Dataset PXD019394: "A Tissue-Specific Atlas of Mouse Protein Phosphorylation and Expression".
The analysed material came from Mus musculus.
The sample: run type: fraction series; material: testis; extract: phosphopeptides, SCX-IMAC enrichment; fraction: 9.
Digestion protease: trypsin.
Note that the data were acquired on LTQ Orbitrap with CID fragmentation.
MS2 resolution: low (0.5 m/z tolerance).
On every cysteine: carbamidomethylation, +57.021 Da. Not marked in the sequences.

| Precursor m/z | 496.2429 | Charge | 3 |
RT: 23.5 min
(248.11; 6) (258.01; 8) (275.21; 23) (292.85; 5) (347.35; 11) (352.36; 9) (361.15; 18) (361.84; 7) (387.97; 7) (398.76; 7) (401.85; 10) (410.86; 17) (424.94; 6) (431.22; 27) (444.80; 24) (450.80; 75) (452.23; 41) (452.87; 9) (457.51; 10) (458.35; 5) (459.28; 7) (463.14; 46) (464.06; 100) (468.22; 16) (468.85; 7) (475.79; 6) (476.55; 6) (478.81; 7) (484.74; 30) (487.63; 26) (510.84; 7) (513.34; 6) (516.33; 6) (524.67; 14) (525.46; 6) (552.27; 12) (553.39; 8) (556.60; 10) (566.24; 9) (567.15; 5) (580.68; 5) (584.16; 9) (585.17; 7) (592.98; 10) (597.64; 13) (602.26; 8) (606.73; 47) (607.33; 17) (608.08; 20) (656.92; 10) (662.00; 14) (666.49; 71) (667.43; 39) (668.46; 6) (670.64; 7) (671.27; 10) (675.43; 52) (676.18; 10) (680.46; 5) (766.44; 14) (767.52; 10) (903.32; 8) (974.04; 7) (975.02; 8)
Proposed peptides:
* HHTHAHVDIYEK (high, 99%)
Chemical formula: C66H95N21O19 | Precursor error: -3.0 ppm | Cleavages seen: 10 of 11 | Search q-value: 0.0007 | Protein match: NADPH:adrenodoxin oxidoreductase, mitochondrial (Fdxr, Q61578) | Residues: 62-73 | Order not fixed by the main ion series: Y10-E11
Fragment ions: {"y4": 552.27, "y6": 766.44, "y7": 903.32, "y7++": 452.23, "y9++": 556.60, "y11++": 675.43, "y11+++": 450.80, "b2": 275.21, "b4": 513.34, "b5": 584.16, "b5++": 292.85, "b6++": 361.15, "b7++": 410.86, "b8++": 468.22, "b9++": 524.67, "b11++": 671.27, "y8-H2O++": 478.81, "y11-H2O++": 666.49, "b5-H2O": 566.24, "b6-H2O++": 352.36, "b7-H2O++": 401.85, "b8-H2O++": 459.28, "b11-H2O++": 662.00, "y10++ or b10++": 606.73}